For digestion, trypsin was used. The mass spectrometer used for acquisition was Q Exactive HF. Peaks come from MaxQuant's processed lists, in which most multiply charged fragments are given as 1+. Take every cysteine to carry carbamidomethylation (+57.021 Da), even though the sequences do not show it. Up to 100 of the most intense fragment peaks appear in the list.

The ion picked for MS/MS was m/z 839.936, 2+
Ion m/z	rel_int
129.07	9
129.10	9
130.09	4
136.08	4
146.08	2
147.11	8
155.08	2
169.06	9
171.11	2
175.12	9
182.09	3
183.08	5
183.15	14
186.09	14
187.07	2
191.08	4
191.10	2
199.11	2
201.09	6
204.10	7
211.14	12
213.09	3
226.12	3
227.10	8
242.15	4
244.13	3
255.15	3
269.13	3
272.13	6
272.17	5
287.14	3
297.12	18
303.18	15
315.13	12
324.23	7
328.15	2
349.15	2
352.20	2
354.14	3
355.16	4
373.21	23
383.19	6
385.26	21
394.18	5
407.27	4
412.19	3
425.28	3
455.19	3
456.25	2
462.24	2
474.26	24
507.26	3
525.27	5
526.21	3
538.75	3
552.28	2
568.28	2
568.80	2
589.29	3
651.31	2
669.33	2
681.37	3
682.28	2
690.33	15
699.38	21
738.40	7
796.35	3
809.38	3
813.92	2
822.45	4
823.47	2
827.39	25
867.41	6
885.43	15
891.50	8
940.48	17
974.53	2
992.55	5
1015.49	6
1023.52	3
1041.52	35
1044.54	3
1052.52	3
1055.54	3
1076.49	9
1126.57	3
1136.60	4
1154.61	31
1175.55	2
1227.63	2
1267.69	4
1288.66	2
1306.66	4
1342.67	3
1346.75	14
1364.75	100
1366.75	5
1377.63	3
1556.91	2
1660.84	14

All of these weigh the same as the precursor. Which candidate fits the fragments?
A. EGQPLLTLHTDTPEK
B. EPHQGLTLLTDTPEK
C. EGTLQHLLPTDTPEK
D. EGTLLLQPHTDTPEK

(A)
A count of matched b and y ions gives 15 for A, 7 for B, 7 for C and 9 for D.

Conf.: 0.99
Marked peaks: 129.10 is y(1)-H2O, 130.09 is y(1)-NH3, 147.11 is y(1), 169.06 is b(2)-H2O, 171.11 is internal TP-CO, 183.15 is internal PL-CO, 186.09 is internal GQ, 187.07 is b(2), 199.11 is internal TP, 211.14 is internal PL, 226.12 is internal QP, 227.10 is internal PE, 287.14 is a(3), 297.12 is b(3)-H2O, 315.13 is b(3), 324.23 is internal PLL, 328.15 is internal TPE, 352.20 is internal TLH, 354.14 is internal HTD, 373.21 is y(3), 394.18 is b(4)-H2O, 412.19 is b(4), 425.28 is internal PLLT, 455.19 is internal HTDT, 456.25 is y(4)-H2O, 474.26 is y(4), 525.27 is b(5), 568.80 is y(10)-H2O 2+, 589.29 is y(5), 690.33 is y(6), 809.38 is y(7)-H2O, 827.39 is y(7), 940.48 is y(8), 1023.52 is y(9)-H2O, 1041.52 is y(9), 1136.60 is y(10)-H2O, 1154.61 is y(10), 1267.69 is y(11), 1288.66 is b(12)-H2O, 1364.75 is y(12)